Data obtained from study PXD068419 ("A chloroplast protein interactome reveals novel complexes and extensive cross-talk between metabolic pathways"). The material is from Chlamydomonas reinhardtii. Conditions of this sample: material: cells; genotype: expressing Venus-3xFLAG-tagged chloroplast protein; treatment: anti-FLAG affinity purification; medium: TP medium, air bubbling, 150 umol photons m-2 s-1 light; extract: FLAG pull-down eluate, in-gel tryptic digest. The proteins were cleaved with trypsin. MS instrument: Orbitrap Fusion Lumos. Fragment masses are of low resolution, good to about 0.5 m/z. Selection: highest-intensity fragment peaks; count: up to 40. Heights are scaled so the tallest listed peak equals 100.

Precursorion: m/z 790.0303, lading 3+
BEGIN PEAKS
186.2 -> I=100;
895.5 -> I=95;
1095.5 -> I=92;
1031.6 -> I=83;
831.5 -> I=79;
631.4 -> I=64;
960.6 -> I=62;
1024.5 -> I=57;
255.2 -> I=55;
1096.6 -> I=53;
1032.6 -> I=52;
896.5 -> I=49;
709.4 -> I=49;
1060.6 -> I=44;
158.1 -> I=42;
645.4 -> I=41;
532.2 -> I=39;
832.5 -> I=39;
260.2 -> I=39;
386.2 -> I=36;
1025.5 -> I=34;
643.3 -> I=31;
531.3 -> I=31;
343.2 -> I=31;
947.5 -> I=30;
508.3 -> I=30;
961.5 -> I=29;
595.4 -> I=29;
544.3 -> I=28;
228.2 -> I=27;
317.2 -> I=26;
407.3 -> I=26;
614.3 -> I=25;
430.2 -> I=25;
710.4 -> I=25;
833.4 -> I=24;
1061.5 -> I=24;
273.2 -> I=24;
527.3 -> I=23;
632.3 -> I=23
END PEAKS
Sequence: NASMQVSDNLNVAEGENSTM(ox)LK
Est. probability: 0.99
Other possibilities: n/a
PTMs: oxidation on M20 | Elemental formula: C94H158N28O39S2 | Precursor mass error: +0.4 ppm | Intensity explained: 60% | Protein: Small ribosomal subunit protein uS3c (rps3, Q08365) | Position in protein: 135-156
Ions assigned:
BEGIN PEAKS
186.2 -> I=100 [b2];
895.5 -> I=95 [y8];
1095.5 -> I=92 [y10];
1031.6 -> I=83 [?];
831.5 -> I=79 [?];
631.4 -> I=64 [b6];
960.6 -> I=62 [?];
1024.5 -> I=57 [y9];
255.2 -> I=55 [?];
1096.6 -> I=53 [y10 iso1];
1032.6 -> I=52 [?];
896.5 -> I=49 [y8 iso1];
709.4 -> I=49 [y6];
1060.6 -> I=44 [b10];
158.1 -> I=42 [a2];
645.4 -> I=41 [?];
532.2 -> I=39 [b5];
832.5 -> I=39 [?];
260.2 -> I=39 [y2];
386.2 -> I=36 [b4-H2O];
1025.5 -> I=34 [y9 iso1];
643.3 -> I=31 [?];
531.3 -> I=31 [?];
343.2 -> I=31 [?];
947.5 -> I=30 [b9];
508.3 -> I=30 [y4];
961.5 -> I=29 [?];
595.4 -> I=29 [y5];
544.3 -> I=28 [?];
228.2 -> I=27 [?];
317.2 -> I=26 [?];
407.3 -> I=26 [y3];
614.3 -> I=25 [b6-NH3];
430.2 -> I=25 [?];
710.4 -> I=25 [y6 iso1];
833.4 -> I=24 [?];
1061.5 -> I=24 [b10 iso1];
273.2 -> I=24 [b3];
527.3 -> I=23 [?];
632.3 -> I=23 [b6 iso1]
END PEAKS